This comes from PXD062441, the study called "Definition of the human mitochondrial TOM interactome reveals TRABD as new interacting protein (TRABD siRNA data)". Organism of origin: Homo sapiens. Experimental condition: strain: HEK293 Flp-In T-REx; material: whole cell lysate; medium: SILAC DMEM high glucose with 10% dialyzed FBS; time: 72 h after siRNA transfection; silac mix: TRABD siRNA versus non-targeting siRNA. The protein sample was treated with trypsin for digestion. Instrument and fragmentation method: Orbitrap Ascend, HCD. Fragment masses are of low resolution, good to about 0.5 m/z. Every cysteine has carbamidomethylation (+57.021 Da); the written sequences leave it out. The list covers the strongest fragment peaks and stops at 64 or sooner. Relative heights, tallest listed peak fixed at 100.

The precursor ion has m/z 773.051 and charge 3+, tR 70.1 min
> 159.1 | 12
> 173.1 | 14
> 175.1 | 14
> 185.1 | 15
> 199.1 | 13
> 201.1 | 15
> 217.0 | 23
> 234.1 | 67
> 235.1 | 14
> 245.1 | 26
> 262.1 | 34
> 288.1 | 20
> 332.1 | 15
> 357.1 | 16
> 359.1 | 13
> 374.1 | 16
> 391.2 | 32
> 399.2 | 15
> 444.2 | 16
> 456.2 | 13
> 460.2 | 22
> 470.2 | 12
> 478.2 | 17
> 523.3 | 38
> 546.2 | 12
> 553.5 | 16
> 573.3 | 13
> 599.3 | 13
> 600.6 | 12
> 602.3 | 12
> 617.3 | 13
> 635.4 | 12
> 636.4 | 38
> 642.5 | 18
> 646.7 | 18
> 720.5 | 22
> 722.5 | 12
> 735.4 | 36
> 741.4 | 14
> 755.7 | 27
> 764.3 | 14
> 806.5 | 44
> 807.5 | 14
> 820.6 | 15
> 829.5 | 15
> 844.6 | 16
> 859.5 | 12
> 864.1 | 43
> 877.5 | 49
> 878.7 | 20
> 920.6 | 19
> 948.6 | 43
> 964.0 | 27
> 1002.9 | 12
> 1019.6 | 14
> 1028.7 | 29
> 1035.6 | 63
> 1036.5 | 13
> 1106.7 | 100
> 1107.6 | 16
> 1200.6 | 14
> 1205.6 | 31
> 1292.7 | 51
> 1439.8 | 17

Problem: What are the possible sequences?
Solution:
#1 NFESLSEAFSVASAAAVLSHNR[Label:13C(6)15N(4)] | very strong

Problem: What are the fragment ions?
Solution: 185.1 y1, 234.1 a2, 245.1 b2-17, 262.1 b2, 374.1 b3-17, 391.2 b3, 460.2 b4-18, 478.2 b4, 523.3 y4, 573.3 b5-18, 636.4 y5, 720.5 y14(2+), 735.4 y6, 806.5 y7, 820.6 y16(2+), 859.5 y8-18, 864.1 y17(2+), 877.5 y8, 878.7 y8 13C, 920.6 y18(2+), 948.6 y9, 964.0 y19(2+), 1019.6 y20-18(2+), 1028.7 y20(2+), 1035.6 y10, 1036.5 y10 13C, 1106.7 y11, 1107.6 y11 13C, 1205.6 y12, 1292.7 y13, 1439.8 y14

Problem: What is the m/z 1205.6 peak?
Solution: Ion y12 is the peak at m/z 1205.6: the last 12 residues (VASAAAVLSHNR), charge 1+.

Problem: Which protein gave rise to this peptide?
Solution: Dolichyl-diphosphooligosaccharide--protein glycosyltransferase subunit 2 (RPN2, P04844), residues 245 to 266.

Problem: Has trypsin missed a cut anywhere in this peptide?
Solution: The peptide contains none.